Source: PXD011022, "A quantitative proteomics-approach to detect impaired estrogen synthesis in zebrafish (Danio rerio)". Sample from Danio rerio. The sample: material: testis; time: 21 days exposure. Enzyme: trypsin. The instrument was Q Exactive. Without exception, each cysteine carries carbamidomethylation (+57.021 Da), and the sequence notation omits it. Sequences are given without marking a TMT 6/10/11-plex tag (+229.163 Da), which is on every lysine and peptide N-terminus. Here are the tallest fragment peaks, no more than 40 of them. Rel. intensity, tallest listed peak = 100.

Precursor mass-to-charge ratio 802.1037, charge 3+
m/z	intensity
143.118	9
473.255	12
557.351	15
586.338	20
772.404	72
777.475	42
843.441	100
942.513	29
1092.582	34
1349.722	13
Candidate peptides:
1. EGGLGEAVLSAVGEEPGIVVHR (prob. 90%)
Elemental formula: C102[13C]4H175N28[15N]O34
Precursor mass error: -2.8 ppm
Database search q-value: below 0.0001
Protein match: transketolase (tktb, Q6PHI8)
Position in protein: 568-589
Taxon: Danio rerio
Precursor neutral mass: 2403.289 Da
Stretches of unproven order: E1-G3, G5-E6, S10-V12, G13-E15, P16-R22
Identified fragments: y7 (777.475), y10 (1092.582), y13 (1349.722), b3 (473.255), b4 (586.338), b6 (772.404), b7 (843.441), b8 (942.513)